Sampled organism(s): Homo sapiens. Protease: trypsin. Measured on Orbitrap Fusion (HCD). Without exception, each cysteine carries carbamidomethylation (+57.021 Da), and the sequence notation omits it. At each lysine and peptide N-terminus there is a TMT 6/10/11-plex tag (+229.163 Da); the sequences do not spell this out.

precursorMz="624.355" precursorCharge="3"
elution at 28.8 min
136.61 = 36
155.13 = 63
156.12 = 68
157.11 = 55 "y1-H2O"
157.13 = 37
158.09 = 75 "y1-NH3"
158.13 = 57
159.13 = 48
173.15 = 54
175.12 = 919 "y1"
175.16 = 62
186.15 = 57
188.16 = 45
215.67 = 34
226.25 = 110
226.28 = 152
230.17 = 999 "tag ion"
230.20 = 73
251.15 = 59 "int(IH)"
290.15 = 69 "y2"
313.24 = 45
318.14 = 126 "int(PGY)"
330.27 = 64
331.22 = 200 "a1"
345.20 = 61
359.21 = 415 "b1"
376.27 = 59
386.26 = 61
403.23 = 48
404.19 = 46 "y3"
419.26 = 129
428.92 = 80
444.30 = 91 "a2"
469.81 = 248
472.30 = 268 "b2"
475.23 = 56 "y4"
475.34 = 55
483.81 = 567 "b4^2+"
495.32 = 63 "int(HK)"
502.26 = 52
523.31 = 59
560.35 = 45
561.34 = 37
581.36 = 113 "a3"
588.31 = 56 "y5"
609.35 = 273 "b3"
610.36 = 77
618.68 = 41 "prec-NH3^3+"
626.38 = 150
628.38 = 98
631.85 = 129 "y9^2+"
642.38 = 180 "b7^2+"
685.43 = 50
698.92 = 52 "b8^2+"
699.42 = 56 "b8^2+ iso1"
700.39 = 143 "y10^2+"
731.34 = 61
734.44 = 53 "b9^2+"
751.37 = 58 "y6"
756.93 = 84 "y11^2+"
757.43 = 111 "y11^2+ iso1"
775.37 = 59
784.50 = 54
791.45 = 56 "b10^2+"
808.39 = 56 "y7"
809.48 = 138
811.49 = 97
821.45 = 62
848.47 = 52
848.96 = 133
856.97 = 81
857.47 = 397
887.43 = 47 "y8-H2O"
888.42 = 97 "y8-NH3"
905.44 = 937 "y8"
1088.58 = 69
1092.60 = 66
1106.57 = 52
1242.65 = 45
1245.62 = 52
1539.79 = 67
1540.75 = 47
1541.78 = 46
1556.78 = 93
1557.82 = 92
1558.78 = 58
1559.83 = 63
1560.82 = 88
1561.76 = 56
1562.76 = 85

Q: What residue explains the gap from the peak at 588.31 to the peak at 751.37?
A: Taking the difference yields 163.06, in agreement with tyrosine (Y), residue mass 163.06.

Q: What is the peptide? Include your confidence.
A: EIHKPGYLANDR
Est. probability: 0.99

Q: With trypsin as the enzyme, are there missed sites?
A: It has none.